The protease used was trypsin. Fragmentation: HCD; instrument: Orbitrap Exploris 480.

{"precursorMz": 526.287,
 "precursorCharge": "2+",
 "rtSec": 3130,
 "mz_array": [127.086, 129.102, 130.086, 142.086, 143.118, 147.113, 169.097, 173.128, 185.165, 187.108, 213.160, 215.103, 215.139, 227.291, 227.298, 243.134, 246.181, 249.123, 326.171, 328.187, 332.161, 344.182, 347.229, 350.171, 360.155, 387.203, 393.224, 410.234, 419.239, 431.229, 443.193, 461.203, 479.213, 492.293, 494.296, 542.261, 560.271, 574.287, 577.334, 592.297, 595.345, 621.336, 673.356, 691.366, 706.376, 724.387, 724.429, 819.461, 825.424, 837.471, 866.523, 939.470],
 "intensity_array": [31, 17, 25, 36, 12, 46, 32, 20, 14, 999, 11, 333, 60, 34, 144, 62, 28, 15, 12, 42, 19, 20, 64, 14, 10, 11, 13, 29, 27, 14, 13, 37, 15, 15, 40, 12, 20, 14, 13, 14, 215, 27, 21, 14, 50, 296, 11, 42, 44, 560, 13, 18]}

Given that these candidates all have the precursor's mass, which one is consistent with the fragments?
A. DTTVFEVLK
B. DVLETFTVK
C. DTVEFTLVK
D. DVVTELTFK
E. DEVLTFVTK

B, sequence DVLETFTVK.

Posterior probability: 99%
Peak assignments: 147.113 y1, 246.181 y2, 347.229 y3, 494.296 y4, 595.345 y5, 724.387 y6, 837.471 y7, 419.239 y7^2, 215.103 b2, 328.187 b3, 129.102 y1-H2O, 130.086 y1-NH3, 577.334 y5-H2O, 706.376 y6-H2O, 819.461 y7-H2O, 410.234 y7-H2O^2, 187.108 a2, 185.165 internal-VL-CO, 213.160 internal-VL, 215.139 internal-LE-CO, 243.134 internal-LE, 249.123 internal-TF, 326.171 internal-LET-H2O, 332.161 internal-TFT-H2O, 344.182 internal-LET, 350.171 internal-TFT, 479.213 internal-ETFT